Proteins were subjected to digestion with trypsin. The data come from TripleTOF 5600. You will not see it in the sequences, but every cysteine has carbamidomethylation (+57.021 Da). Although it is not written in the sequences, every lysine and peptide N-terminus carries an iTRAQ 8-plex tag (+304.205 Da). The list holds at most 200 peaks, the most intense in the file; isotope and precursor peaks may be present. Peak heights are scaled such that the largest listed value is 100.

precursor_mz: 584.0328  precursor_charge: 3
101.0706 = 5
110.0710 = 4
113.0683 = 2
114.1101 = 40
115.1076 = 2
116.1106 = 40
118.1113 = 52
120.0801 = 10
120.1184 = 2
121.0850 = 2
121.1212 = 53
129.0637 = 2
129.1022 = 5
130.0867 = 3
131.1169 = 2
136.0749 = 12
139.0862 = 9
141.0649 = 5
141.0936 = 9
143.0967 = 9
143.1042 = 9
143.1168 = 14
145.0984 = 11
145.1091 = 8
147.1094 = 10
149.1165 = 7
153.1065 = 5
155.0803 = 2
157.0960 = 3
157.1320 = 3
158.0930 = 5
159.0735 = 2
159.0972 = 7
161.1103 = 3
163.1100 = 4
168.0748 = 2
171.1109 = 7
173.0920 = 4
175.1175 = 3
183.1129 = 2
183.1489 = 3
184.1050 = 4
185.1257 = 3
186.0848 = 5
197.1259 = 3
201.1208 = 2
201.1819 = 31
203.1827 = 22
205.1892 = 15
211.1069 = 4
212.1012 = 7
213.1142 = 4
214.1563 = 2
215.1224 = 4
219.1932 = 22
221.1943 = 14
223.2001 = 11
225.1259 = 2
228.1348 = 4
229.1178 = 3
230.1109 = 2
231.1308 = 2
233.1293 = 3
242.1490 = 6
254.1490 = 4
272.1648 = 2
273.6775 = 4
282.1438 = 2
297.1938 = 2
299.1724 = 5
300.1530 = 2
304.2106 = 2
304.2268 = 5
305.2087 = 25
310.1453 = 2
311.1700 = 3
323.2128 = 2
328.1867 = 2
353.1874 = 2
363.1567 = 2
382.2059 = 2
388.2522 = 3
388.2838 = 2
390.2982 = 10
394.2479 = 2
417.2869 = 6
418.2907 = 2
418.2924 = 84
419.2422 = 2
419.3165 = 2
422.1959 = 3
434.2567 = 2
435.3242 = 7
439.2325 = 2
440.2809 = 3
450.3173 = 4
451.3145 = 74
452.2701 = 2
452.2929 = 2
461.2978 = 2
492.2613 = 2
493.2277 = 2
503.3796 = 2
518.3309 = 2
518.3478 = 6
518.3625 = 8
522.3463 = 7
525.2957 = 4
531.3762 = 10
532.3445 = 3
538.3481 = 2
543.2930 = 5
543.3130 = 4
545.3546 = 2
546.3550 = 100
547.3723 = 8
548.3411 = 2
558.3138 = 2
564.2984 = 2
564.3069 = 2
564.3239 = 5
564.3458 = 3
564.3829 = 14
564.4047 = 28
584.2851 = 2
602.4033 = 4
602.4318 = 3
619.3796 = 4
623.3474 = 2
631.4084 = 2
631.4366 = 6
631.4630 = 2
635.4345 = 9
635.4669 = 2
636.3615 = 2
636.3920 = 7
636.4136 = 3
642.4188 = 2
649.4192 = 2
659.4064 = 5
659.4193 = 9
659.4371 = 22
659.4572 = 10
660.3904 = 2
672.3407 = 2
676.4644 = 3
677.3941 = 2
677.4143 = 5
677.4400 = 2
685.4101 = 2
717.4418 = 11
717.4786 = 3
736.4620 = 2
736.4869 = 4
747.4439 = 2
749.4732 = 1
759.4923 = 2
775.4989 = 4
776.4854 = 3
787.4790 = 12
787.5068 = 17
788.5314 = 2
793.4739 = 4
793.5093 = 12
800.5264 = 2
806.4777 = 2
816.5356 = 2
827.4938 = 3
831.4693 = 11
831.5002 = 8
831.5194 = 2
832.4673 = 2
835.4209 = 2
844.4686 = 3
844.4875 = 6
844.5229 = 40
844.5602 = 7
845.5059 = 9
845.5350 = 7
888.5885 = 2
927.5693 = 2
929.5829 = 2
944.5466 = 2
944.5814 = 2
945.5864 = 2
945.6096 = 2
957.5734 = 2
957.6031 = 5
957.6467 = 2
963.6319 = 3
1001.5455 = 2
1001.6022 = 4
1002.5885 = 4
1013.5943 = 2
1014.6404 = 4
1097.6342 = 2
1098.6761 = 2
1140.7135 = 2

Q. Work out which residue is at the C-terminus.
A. Lysine (K)

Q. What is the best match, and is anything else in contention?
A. LQIQGLGTALK, probability 0.90

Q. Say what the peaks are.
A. 101.0706 [Imm-Q]; 114.1101 [reporter ion]; 115.1076 [reporter ion]; 116.1106 [reporter ion]; 118.1113 [reporter ion]; 120.1184 [reporter ion]; 121.1212 [reporter ion]; 143.1168 [int GL-28]; 145.0984 [int TA-28]; 155.0803 [int TA-18]; 171.1109 [int GL]; 173.0920 [int TA]; 214.1563 [int QI-28]; 228.1348 [int GLG]; 242.1490 [int QI]; 299.1724 [int IQG]; 388.2522 [y5-18^2]; 390.2982 [a1]; 418.2924 [b1]; 451.3145 [y1]; 518.3625 [a2]; 546.3550 [b2]; 547.3723 [y2-17]; 564.4047 [y2]; 631.4366 [a3]; 635.4345 [y3]; 642.4188 [b3-17]; 659.4371 [b3]; 736.4869 [y4]; 775.4989 [y5-18]; 776.4854 [y5-17]; 787.5068 [b4]; 793.5093 [y5]; 827.4938 [b5-17]; 844.5229 [b5]; 888.5885 [y6-18]; 945.6096 [y7-18]; 957.6031 [b6]; 963.6319 [y7]; 1014.6404 [b7]

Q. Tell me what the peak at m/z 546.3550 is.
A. The ion at m/z 546.3550 is b2, corresponding to the first 2 residues (LQ), charge 1+.

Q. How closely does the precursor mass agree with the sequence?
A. The deviation from the calculated m/z of 584.0397 is -11.9 ppm.

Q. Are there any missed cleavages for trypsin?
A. It has none.

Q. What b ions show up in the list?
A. b1, b2, b3, b4, b5, b6 and b7.